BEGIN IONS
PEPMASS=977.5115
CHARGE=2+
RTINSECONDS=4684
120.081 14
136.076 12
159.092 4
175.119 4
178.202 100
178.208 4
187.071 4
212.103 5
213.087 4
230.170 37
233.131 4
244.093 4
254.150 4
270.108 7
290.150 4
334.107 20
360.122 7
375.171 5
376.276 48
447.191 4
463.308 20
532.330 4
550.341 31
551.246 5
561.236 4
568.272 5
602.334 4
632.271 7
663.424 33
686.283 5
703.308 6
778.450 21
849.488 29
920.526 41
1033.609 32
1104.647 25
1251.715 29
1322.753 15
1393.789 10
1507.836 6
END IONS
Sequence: DAM(ox)LNAAFALAADISSK(tmt) (confident, 99%)
Modifications: oxidation on M3 and a TMT 6/10/11-plex tag on K17; Molecular formula: C82[13C]4H141N20[15N]O28S; Error: +0.2 ppm; Intensity explained: 74%; Bonds covered: 15 of 16; Organism: Mus musculus; Order taken from the database: D1-A2
Identified fragments:
ion	m/z
F immonium	120.081
b2+	187.071
intact tag	230.170
b3-CH4SO+	270.108
AAF internal	290.150
b3+	334.107
M(ox)LN internal	375.171
y1+	376.276
b4+	447.191
y2+	463.308
y3-H2O+	532.330
y3+	550.341
b5+	561.236
b6-CH4SO+	568.272
b6+	632.271
y4+	663.424
b7-NH3+	686.283
b7+	703.308
y5+	778.450
y6+	849.488
y7+	920.526
y8+	1033.609
y9+	1104.647
y10+	1251.715
y11+	1322.753
y12+	1393.789
y13+	1507.836

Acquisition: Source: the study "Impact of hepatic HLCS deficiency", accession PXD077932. The sample was prepared from Mus musculus. Recorded for this sample: run type: fraction series; material: liver; genotype: Hlcs floxed; time: 24 h fasted; tmt mix: eGFP-injected control and iCre-injected Hlcs liver knockout; fraction: 2. Peptides were generated by digestion with trypsin. Recorded with HCD fragmentation (instrument: Orbitrap Fusion Lumos).